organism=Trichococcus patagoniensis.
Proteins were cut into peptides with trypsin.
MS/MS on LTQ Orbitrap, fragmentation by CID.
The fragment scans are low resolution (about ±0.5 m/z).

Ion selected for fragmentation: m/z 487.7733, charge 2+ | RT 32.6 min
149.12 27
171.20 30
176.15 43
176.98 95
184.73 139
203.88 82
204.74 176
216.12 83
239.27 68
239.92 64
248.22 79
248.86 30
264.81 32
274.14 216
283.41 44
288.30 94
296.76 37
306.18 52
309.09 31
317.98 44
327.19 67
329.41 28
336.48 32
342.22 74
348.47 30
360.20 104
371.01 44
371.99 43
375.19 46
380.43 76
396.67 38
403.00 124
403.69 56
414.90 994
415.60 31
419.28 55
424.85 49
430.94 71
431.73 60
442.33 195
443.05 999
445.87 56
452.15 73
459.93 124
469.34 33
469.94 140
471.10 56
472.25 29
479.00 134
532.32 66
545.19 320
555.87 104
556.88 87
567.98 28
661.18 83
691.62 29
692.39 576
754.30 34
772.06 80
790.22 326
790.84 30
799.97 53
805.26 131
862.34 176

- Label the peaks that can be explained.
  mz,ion
184.73,b2
419.28,y3
443.05,b4
661.18,y5
790.22,y6

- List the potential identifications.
  AIEELMLR
Match confidence: near certain, 99%

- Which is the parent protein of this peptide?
  Glycerol-3-phosphate dehydrogenase [NAD(P)+] (gpsA, A0A2T5IME9), residues 323 to 330.

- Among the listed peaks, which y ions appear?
  y3, y5 and y6.